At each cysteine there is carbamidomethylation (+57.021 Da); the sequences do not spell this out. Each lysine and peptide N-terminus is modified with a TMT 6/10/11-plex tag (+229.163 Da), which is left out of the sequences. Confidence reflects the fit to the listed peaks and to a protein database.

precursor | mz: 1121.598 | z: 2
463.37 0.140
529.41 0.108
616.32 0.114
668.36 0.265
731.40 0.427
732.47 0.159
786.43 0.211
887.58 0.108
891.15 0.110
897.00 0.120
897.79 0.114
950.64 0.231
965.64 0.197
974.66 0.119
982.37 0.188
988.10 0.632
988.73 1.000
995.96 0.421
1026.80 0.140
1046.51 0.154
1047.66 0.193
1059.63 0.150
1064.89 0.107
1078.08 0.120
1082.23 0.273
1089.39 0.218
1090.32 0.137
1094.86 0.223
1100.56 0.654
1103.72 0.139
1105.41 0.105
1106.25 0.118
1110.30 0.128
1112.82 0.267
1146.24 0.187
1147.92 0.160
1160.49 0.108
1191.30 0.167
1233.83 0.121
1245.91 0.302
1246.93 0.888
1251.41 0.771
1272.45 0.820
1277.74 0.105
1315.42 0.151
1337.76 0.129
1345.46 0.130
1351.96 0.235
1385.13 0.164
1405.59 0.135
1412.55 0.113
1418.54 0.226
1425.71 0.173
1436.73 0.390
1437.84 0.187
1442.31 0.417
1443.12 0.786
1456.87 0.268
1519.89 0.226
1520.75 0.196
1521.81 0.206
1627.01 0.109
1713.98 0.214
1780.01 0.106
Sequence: WLSGLTCTEQNFISK
Conf.: probable
Modifications: only the fixed ones
Molecular formula: C95[13C]8H162N22[15N]2O29S
Theoretical neutral mass: 2241.1869 Da
Share of listed intensity explained: 16%
Bonds covered: 9 of 14
Source protein: S-formylglutathione hydrolase (Esd, B0BNE5)
Precursor neutral mass: 2241.181 Da
Marked peaks:
463.37 0.140 y2
529.41 0.108 b2
616.32 0.114 ?
668.36 0.265 ?
731.40 0.427 ?
732.47 0.159 ?
786.43 0.211 ?
887.58 0.108 b6
891.15 0.110 ?
897.00 0.120 ?
897.79 0.114 ?
950.64 0.231 ?
965.64 0.197 y6
974.66 0.119 ?
982.37 0.188 ?
988.10 0.632 ?
988.73 1.000 ?
995.96 0.421 ?
1026.80 0.140 ?
1046.51 0.154 ?
1047.66 0.193 b7
1059.63 0.150 ?
1064.89 0.107 ?
1078.08 0.120 ?
1082.23 0.273 ?
1089.39 0.218 ?
1090.32 0.137 ?
1094.86 0.223 y7
1100.56 0.654 ?
1103.72 0.139 ?
1105.41 0.105 ?
1106.25 0.118 ?
1110.30 0.128 ?
1112.82 0.267 p-H2O^2+
1146.24 0.187 ?
1147.92 0.160 ?
1160.49 0.108 ?
1191.30 0.167 ?
1233.83 0.121 ?
1245.91 0.302 ?
1246.93 0.888 ?
1251.41 0.771 ?
1272.45 0.820 ?
1277.74 0.105 b9
1315.42 0.151 ?
1337.76 0.129 y9-H2O
1345.46 0.130 ?
1351.96 0.235 ?
1385.13 0.164 ?
1405.59 0.135 ?
1412.55 0.113 ?
1418.54 0.226 ?
1425.71 0.173 ?
1436.73 0.390 ?
1437.84 0.187 ?
1442.31 0.417 ?
1443.12 0.786 ?
1456.87 0.268 y10
1519.89 0.226 b11
1520.75 0.196 b11 13C
1521.81 0.206 ?
1627.01 0.109 y12
1713.98 0.214 y13
1780.01 0.106 b13

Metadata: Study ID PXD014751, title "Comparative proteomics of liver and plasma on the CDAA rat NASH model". Source organism: Rattus norvegicus. Liver homogenised, or plasma depleted of six abundant proteins; SDS denaturation, TCEP/iodoacetamide, acetone precipitation, trypsin/LysC digest, TMT labelling, high-pH reversed-phase fractionation into 8 fractions; nanoLC C18 75 cm, Orbitrap Fusion Lumos SPS-MS3. The sample: strain: Han Wistar (RjHan:WI); time: 12 weeks on diet; diet: CDAA and CSAA animals mixed in one TMT plex. Proteins were proteolysed with trypsin. Spectra were recorded on Orbitrap Fusion Lumos using CID fragmentation. Fragment tolerance: 0.5 m/z.